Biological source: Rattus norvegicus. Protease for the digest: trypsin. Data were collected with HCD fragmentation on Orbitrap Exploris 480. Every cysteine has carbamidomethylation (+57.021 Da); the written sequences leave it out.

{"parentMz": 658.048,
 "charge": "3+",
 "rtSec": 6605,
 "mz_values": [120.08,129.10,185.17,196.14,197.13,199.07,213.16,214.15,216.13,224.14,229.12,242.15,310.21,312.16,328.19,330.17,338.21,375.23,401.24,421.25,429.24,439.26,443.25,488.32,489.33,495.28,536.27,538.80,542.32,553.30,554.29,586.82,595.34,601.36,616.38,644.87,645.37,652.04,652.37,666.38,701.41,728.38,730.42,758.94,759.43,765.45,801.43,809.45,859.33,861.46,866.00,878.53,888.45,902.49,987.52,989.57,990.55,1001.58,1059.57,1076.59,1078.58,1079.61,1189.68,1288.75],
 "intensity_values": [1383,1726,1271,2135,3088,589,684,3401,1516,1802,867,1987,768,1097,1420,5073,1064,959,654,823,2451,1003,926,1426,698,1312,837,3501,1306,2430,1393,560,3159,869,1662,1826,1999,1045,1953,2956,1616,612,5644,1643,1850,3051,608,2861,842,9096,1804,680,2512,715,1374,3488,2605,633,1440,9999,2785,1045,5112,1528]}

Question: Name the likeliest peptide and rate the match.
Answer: QLITDLVISKMNQLLSR [99%]

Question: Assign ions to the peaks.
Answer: internal LV-CO = 185.17, internal LV = 213.16, a2 = 214.15, internal SK = 216.13, b2-H2O = 224.14, internal DL = 229.12, b2 = 242.15, internal ITD-H2O = 312.16, internal DLV = 328.19, internal ITD = 330.17, b3-NH3 = 338.21, y3 = 375.23, internal TDLV = 429.24, b4-NH3 = 439.26, internal LITD = 443.25, y4 = 488.32, y8++ = 495.28, y9++ = 538.80, b5-H2O = 553.30, y10-NH3++ = 586.82, y10++ = 595.34, y5 = 616.38, y11++ = 644.87, y11++ iso1 = 645.37, prec-H2O+++ = 652.04, prec-NH3+++ = 652.37, b6-H2O = 666.38, y12++ = 701.41, y6 = 730.42, y13++ = 758.94, b7-H2O = 765.45, y14++ = 809.45, y7 = 861.46, y15++ = 866.00, b8-H2O = 878.53, y8 = 989.57, y9-NH3 = 1059.57, y9 = 1076.59, y10 = 1189.68, y11 = 1288.75

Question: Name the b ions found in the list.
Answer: b2.

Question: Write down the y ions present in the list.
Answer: y3, y4, y5, y6, y7, y8, y9, y10, y11, y12, y13, y14 and y15.

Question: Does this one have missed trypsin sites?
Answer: Number missed: 1, directly after K10.

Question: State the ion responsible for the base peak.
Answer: m/z 1076.59: y9, the last 9 residues (SKMNQLLSR), charge 1+.